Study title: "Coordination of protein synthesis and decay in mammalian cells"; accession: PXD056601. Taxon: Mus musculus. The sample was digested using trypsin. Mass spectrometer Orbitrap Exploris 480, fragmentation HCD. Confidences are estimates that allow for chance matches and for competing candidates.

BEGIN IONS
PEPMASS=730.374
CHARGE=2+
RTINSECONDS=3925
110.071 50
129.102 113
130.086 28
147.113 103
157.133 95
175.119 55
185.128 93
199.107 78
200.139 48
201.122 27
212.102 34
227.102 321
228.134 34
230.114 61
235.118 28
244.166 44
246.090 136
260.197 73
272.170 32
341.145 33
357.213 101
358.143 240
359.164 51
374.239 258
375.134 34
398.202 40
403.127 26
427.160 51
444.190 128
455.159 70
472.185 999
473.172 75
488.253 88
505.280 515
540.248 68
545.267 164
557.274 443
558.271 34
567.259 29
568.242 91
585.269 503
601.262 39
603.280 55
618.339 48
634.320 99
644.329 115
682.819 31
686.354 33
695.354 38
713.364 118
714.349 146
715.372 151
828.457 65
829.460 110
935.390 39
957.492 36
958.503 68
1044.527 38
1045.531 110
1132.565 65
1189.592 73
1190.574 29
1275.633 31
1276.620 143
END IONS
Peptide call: LASGSSELAVGESPR (99%)
Chemical formula: C60H102N18O24
Bonds covered: 10 of 14
Source protein: Sorting nexin 7 (Snx7, F8WI30)
Taxon: Mus musculus
Precursor neutral mass: 1458.733 Da
Order taken from the database: L1-A2, S3-S5, E12-S13
Peak identities:
* 157.133 = a2
* 175.119 = y1
* 185.128 = b2
* 228.134 = int(AVG)
* 244.166 = a3
* 272.170 = y2
* 398.202 = b5-H2O
* 488.253 = y4
* 545.267 = y5
* 557.274 = y11-H2O 2+
* 644.329 = y6
* 715.372 = y7
* 828.457 = y8
* 957.492 = y9
* 1044.527 = y10
* 1275.633 = y13